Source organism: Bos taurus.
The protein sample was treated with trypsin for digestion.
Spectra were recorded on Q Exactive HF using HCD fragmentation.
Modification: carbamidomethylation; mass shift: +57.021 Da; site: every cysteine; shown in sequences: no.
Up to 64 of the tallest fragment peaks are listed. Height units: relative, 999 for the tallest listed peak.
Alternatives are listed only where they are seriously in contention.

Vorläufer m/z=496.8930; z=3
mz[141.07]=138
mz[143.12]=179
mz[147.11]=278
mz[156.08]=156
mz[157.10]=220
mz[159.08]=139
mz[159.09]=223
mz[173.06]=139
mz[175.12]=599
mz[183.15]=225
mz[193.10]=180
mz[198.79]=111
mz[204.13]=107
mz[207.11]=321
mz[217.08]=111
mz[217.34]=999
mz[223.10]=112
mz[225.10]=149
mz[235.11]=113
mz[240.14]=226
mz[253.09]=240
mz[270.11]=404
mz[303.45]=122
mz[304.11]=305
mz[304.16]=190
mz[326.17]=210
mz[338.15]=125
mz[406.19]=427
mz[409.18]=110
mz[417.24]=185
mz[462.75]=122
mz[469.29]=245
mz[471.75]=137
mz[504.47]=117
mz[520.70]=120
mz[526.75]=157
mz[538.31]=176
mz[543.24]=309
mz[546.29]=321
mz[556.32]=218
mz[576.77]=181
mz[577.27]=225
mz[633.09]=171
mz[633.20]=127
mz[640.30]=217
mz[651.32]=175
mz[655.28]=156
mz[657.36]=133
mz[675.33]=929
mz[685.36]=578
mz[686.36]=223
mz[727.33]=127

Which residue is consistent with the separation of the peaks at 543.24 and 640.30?
The spacing comes out at 97.06. That corresponds to proline (P), residue mass 97.05.

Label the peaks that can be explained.
157.10 is a2, 175.12 is y1, 406.19 is y3, 526.75 is y9^2+, 543.24 is y4, 640.30 is y5, 727.33 is y6

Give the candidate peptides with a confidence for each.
{"SPDHPLDSPHACR": "98%"}
Probable second peptide in the scan: RQIASEKEEIER, charge 3, m/z 496.60; its peaks: 304.16 is y2, 417.24 is y3, 546.29 is y4, 556.32 is b5, 675.33 is y5, 685.36 is b6